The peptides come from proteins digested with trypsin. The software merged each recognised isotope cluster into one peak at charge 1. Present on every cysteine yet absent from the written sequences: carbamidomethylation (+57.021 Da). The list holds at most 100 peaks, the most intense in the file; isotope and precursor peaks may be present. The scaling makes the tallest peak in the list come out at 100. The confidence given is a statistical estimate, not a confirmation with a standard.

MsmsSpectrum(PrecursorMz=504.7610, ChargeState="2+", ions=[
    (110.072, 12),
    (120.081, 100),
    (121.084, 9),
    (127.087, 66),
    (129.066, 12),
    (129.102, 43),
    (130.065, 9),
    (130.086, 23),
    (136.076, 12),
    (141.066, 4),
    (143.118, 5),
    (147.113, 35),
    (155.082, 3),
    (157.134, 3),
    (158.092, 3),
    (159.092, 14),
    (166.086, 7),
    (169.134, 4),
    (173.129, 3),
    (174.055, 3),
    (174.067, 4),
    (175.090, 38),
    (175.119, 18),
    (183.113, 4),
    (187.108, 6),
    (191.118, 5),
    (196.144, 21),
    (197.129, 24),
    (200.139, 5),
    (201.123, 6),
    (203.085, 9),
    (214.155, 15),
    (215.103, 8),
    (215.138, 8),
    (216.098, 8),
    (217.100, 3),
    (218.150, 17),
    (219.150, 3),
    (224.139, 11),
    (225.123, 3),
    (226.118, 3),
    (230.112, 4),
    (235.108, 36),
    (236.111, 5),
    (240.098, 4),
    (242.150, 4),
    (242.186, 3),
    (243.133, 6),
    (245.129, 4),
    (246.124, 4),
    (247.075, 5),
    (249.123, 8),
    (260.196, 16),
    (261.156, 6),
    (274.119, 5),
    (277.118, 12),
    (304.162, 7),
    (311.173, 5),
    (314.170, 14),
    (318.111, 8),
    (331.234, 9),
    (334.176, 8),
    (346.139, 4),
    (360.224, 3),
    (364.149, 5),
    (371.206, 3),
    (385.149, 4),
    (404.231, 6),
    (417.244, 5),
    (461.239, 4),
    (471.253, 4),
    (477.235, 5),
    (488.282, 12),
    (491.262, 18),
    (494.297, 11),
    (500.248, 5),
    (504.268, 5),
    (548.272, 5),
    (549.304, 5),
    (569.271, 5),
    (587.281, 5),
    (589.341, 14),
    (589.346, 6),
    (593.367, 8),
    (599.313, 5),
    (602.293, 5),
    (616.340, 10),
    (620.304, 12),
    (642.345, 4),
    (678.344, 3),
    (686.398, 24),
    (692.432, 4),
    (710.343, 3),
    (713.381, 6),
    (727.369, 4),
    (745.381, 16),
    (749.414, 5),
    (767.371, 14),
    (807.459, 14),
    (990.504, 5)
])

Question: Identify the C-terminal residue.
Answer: Lysine, i.e. K.

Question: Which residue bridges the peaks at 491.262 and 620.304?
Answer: The spacing of 129.042 matches glutamate (E), whose residue mass is 129.043.

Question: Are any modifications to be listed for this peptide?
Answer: Negative.

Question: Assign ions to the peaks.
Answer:
120.081 imm(F)
129.102 y(1)-H2O
147.113 y(1)
130.086 y(1)-NH3
491.262 y(4)
218.150 y(2)
214.155 a(2)
767.371 y(6)
159.092 imm(W)
620.304 y(5)
224.139 b(2)-H2O
121.084 imm(F) iso1
404.231 y(3)
201.123 y(2)-NH3
200.139 y(2)-H2O
364.149 int FES
477.235 int LFES
602.293 y(5)-H2O
587.281 b(5)-H2O
500.248 b(4)-H2O
242.150 b(2)
346.139 int FES-H2O
371.206 b(3)-H2O
225.123 b(2)-NH3

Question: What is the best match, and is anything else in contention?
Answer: QLFESWAK (almost certain)

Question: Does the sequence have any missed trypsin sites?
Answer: No.

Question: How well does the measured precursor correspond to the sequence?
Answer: From the calculated m/z, 504.7611, an error of -0.2 ppm follows.

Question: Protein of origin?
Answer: 28S ribosomal protein S27, mitochondrial (LOC118263312, A0A9R0CW00, Spodoptera frugiperda), residues 351 to 358; it is shared, with other genes numbering 1.